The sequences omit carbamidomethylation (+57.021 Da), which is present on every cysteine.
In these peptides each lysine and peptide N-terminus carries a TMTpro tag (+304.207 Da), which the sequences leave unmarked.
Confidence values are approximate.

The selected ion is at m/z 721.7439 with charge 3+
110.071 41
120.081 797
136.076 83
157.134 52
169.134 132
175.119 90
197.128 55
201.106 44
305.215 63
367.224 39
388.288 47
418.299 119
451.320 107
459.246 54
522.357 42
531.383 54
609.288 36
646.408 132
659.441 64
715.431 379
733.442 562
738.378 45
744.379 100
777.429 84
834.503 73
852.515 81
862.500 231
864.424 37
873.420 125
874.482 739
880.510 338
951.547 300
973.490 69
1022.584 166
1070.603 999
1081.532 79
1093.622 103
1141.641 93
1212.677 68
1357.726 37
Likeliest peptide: ILDSFAAAPVPMSTAVLR
Assignment confidence: near certain, 99%
Other contenders: nothing close
Precursor mass error: +0.2 ppm
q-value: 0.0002
Neutral mass: 2162.210 Da
Residues whose order the peaks leave open: P9-V10, M12-L17
What each peak is: 175.119 y1 | 777.429 y7 | 874.482 y8 | 1070.603 y10 | 1141.641 y11 | 1212.677 y12 | 418.299 b1 | 531.383 b2 | 646.408 b3 | 733.442 b4 | 880.510 b5 | 951.547 b6 | 1022.584 b7 | 1093.622 b8 | 715.431 b4-H2O | 862.500 b5-H2O | 852.515 a5 | 169.134 int. PV-CO | 197.128 int. PV | 120.081 immonium F | 305.215 intact tag

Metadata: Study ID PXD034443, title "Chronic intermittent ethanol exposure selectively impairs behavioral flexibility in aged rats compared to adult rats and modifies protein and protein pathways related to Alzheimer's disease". The sample analysed here came from Rattus norvegicus. Recorded for this sample: material: hippocampus; time: young adult (8 weeks old at start); tmt mix: ethanol gavage and water gavage rats; fraction: 17. Digestion enzyme: trypsin. Measurements were performed with Q Exactive HF as the instrument.